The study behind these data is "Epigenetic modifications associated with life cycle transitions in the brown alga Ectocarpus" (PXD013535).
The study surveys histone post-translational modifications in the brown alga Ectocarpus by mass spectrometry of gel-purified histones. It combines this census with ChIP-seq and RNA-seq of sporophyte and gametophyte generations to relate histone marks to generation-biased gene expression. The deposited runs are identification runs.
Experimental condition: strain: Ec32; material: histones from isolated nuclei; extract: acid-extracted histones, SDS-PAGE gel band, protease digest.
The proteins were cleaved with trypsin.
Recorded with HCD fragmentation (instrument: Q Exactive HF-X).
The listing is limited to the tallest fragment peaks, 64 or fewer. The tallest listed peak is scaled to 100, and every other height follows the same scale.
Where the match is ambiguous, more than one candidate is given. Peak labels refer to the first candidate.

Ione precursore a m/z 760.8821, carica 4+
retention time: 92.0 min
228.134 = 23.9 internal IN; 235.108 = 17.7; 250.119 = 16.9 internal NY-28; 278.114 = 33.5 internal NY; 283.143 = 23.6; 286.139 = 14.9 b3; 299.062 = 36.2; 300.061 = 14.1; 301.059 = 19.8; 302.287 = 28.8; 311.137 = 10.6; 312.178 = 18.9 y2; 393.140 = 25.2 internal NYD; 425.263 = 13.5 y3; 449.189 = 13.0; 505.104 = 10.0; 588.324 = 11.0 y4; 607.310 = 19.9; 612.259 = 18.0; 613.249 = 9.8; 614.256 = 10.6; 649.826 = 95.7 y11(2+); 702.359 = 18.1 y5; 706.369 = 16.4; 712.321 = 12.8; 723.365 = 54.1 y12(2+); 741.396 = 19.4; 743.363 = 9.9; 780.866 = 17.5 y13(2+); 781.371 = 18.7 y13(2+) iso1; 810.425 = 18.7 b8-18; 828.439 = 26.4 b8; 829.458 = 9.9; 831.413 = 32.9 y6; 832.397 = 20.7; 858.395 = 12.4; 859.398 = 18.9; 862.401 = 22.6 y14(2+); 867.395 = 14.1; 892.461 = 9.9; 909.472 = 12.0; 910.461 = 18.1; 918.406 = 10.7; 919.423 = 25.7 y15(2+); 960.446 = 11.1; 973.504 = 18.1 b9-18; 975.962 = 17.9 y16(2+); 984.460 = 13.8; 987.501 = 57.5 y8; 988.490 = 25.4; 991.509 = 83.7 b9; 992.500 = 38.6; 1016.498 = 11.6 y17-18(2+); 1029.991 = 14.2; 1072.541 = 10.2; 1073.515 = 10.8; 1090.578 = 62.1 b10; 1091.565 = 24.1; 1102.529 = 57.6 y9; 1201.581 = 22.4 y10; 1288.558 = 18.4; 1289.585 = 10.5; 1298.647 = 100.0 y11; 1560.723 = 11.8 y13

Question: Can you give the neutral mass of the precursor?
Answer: Mass (neutral) 3039.499 Da, computed as (m/z − 1.00728) × 4.

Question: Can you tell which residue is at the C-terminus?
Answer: That is arginine (R).

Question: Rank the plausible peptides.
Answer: GLDVKDISYVINYDFPVDGVENYIHR [very strong, 99%]

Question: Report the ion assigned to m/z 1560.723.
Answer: For m/z 1560.723, the assignment is y13: the last 13 residues (DFPVDGVENYIHR), charge 1+.